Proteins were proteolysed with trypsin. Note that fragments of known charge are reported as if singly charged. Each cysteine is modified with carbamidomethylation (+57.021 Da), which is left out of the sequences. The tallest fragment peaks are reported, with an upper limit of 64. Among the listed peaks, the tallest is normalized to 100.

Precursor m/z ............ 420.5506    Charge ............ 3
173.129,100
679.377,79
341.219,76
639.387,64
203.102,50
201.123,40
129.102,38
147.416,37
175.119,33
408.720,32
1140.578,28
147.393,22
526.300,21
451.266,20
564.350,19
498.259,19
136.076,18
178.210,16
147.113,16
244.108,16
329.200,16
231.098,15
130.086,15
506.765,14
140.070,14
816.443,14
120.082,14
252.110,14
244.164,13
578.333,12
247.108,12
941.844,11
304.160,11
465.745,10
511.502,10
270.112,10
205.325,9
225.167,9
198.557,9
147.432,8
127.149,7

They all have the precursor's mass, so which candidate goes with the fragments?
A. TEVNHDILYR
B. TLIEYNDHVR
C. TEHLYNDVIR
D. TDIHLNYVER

Answer A: TEVNHDILYR. b and y ions that find a matching peak: 8 for A, 1 for B, 2 for C and 3 for D.

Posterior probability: 0.99
Peak identities: 136.076 (immonium Y) | 175.119 (y1) | 203.102 (a2) | 231.098 (b2) | 408.720 (y6++) | 451.266 (y3) | 465.745 (y7++) | 506.765 (y8-NH3++) | 564.350 (y4) | 679.377 (y5) | 816.443 (y6) | 1140.578 (y9-H2O)